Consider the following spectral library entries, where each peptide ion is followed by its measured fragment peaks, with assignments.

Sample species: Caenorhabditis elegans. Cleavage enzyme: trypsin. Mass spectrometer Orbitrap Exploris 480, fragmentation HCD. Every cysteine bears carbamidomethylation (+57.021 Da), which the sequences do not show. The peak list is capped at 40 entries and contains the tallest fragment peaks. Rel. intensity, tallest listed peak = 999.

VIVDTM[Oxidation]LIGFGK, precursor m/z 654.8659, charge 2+
'120.080' '247' (immonium F)
'129.101' '90' (y1-H2O)
'136.075' '66'
'147.111' '74' (y1)
'169.096' '54'
'169.133' '64'
'175.118' '107'
'185.164' '999' (a2)
'191.117' '110'
'197.127' '96'
'199.179' '50'
'201.122' '61'
'204.134' '104' (y2)
'213.159' '449' (b2)
'215.138' '104'
'216.097' '125'
'219.111' '57'
'228.135' '54'
'233.164' '138'
'243.133' '137'
'408.221' '229' (y4)
'484.320' '113'
'521.306' '94' (y5)
'554.298' '50'
'580.268' '52'
'610.838' '90'
'611.329' '60'
'634.388' '96' (y6)
'660.367' '66'
'708.901' '200'
'839.449' '54'
'882.475' '90' (y8)
'933.492' '108'
'934.512' '57'
'997.496' '226' (y9)
'1032.571' '243' (y10-CH4SO)
'1047.555' '72'
'1096.565' '389' (y10)
'1107.591' '108'
'1194.624' '52'
Assignment confidence: 99%